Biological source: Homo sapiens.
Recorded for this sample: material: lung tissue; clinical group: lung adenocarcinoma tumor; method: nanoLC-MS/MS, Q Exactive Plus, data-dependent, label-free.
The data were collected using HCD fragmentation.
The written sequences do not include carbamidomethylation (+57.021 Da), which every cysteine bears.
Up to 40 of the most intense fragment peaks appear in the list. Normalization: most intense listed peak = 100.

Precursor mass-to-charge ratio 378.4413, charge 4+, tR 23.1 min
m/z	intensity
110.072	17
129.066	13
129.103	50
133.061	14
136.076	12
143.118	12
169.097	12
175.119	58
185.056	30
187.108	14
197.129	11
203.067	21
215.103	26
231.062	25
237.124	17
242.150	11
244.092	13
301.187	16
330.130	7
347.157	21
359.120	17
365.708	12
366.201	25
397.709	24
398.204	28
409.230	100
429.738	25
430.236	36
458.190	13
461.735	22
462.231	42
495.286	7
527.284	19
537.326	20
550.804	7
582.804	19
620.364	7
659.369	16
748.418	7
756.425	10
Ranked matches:
1. VDDQLQQM[+15.9949]KPHR (confidence 0.99)
Modifications: oxidation on M8
Precursor mass error: +0.2 ppm
Matched intensity: 55%
Organism: Homo sapiens
Measured neutral mass: 1509.736 Da
Residues whose order the peaks leave open: V1-D2, L5-M8, P10-H11
Identified fragments:
* 110.072 = imm. H
* 175.119 = y1
* 187.108 = a2
* 203.067 = internal-DD-CO
* 215.103 = b2
* 231.062 = internal-DD
* 242.150 = internal-QL
* 244.092 = internal-DQ
* 330.130 = b3
* 359.120 = internal-DDQ
* 398.204 = y6-NH3++
* 409.230 = y3
* 458.190 = b4
* 462.231 = y7-NH3++
* 495.286 = y8-CH4SO++
* 527.284 = y8++
* 537.326 = y4
* 582.804 = y9-NH3++
* 620.364 = y5-CH4SO
* 748.418 = y6-CH4SO